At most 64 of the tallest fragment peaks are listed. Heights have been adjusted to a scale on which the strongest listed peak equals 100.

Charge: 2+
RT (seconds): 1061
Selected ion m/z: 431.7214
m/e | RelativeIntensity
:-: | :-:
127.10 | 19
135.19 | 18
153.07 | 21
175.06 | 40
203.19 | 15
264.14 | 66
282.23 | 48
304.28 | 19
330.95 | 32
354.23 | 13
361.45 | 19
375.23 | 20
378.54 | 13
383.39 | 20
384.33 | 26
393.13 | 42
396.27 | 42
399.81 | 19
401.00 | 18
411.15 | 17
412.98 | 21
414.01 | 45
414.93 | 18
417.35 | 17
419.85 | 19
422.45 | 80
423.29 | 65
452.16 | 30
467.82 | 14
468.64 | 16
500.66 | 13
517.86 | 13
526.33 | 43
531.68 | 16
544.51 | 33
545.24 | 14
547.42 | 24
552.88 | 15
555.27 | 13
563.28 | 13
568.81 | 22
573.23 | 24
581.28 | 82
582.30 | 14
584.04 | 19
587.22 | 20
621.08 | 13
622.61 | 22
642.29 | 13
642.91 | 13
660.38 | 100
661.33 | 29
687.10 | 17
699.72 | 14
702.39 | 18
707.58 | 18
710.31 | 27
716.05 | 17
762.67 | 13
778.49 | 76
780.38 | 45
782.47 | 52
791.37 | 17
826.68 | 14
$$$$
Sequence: AMK(+6)DEEK(+6) (very strong)
Monoisotopic mass: 861.4305 Da | Bonds covered: 6 of 6 | Observed mass: 861.428 Da | Stretches of unproven order: none
Fragment ions:
135.19: y1-18
153.07: y1
175.06: a2
203.19: b2
282.23: y2
330.95: y5(2+)
396.27: y6(2+)
411.15: y3
422.45: prec-18(2+)
452.16: b4
526.33: y4
563.28: b5-18
581.28: b5
582.30: b5 M+1
660.38: y5
661.33: y5 M+1
710.31: b6
791.37: y6

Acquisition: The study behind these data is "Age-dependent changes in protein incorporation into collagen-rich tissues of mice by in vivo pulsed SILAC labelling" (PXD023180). Species: Mus musculus. Experimental condition: treatment: pulsed SILAC heavy lysine diet. Proteins were subjected to digestion with trypsin. The technique used to fragment the peptides was CID. Fragment m/z values are accurate only to about 0.5.